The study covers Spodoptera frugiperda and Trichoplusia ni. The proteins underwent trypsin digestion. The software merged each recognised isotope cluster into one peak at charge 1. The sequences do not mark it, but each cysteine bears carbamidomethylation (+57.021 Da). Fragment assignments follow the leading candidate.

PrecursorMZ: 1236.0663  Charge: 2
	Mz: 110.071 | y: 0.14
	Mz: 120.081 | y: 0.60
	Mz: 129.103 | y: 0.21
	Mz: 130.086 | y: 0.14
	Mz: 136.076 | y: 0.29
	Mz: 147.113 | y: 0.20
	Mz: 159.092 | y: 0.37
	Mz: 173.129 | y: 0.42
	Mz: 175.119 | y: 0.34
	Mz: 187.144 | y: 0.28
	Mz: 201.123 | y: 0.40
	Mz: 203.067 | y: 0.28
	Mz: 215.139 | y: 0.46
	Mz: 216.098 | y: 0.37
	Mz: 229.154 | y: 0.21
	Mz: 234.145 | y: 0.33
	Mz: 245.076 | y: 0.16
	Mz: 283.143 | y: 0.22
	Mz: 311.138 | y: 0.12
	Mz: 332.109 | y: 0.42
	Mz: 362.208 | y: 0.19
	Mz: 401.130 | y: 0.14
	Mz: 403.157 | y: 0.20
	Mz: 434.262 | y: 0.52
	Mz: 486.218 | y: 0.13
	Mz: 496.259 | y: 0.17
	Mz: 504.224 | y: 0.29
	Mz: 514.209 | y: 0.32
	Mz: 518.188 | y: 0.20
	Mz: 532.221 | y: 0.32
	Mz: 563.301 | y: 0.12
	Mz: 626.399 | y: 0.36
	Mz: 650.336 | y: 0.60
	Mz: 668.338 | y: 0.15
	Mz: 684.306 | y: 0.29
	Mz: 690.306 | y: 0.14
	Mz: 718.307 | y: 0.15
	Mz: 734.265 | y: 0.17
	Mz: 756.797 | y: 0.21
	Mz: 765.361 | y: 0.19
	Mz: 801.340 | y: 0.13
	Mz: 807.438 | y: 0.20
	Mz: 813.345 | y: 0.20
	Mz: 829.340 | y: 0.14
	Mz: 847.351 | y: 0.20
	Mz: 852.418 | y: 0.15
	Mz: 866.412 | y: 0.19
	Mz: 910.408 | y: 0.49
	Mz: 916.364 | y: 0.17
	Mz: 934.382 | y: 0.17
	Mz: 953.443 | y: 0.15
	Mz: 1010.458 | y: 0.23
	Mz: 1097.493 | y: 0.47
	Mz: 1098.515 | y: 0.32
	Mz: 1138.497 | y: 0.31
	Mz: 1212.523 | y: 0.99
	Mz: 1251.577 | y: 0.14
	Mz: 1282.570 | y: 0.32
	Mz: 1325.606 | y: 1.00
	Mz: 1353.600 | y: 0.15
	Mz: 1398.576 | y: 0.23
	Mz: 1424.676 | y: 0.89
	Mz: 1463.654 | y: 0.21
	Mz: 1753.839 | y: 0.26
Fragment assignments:
m/z 147.113: y1 +K
m/z 234.145: y2 +S
m/z 434.262: y4 +SL
m/z 563.301: y5 +E
m/z 650.336: y6 +S
m/z 765.361: y7 +D
m/z 866.412: y8 +T
m/z 953.443: y9 +S
m/z 1010.458: y10 +G
m/z 1097.493: y11 +S
m/z 1212.523: y12 +D
m/z 1325.606: y13 +I
m/z 1424.676: y14 +V
m/z 1753.839: y17 +TDI
m/z 201.123: b2 +SI
m/z 532.221: b5 +SDE
m/z 718.307: b6 +W
m/z 934.382: b8 +TD
m/z 129.103: y1-H2O
m/z 130.086: y1-NH3
m/z 514.209: b5-H2O
m/z 801.340: b7-H2O
m/z 916.364: b8-H2O
m/z 173.129: a2
m/z 690.306: a6
m/z 203.067: internal-SD
m/z 245.076: internal-DE
m/z 332.109: internal-SDE
m/z 518.188: internal-SDEW
m/z 159.092: immonium W
Peptide: SISDEWTDIVIDSGSTDSESLSK (prob. 99%)
Modified residues: none
Molecular formula: C103H163N25O45
Calculated monoisotopic mass: 2470.1235 Da
Precursor error: -2.2 ppm
Share of listed intensity explained: 55%
Observed mass: 2470.118 Da